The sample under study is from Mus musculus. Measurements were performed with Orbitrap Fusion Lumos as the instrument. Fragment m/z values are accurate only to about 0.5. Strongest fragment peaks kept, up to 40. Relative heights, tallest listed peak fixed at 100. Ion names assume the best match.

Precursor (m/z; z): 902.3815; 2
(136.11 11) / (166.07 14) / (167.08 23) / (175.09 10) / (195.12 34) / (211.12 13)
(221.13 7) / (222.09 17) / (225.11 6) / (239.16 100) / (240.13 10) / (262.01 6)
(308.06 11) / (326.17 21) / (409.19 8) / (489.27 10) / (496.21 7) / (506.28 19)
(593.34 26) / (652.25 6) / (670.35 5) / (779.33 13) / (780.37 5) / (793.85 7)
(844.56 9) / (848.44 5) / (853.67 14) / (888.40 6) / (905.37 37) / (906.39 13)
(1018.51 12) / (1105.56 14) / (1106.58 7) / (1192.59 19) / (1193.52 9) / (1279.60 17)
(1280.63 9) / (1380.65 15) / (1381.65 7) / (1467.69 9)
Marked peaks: y1 175.09 | y2 262.01 | y4 506.28 | y5 593.34 | y7 779.33 | b2 239.16 | b3 326.17 | y4-NH3 489.27 | y8-H3PO4 848.44 | y9-H3PO4 905.37 | y10-H3PO4 1018.51 | y11-H3PO4 1105.56 | y12-H3PO4 1192.59 | y13-H3PO4 1279.60 | y14-H3PO4 1380.65 | y15-H3PO4 1467.69 | b2-H2O 221.13 | b2-NH3 222.09 | b3-H2O 308.06 | b5-H2O 496.21 | b7-H2O 670.35 | a2 211.12 | y3 or b4-H2O 409.19 | precursor-H3PO4++ 853.67 | y7 isotope 780.37 | y9-H3PO4 isotope 906.39 | y11-H3PO4 isotope 1106.58 | y12-H3PO4 isotope 1193.52 | y13-H3PO4 isotope 1280.63 | y14-H3PO4 isotope 1381.65
Candidate sequences: {"THSTSSSIGS(+79.97)GESPFSR": "90%"}
Modifications: phosphorylation on S10; Elemental formula: C70H111N22O32P; Theoretical neutral mass: 1802.7472 Da; Share of listed intensity explained: 79%; Bonds covered: 7 of 16; Order taken from the database: T1-H2, T4-S10, G11-E12, P14-F15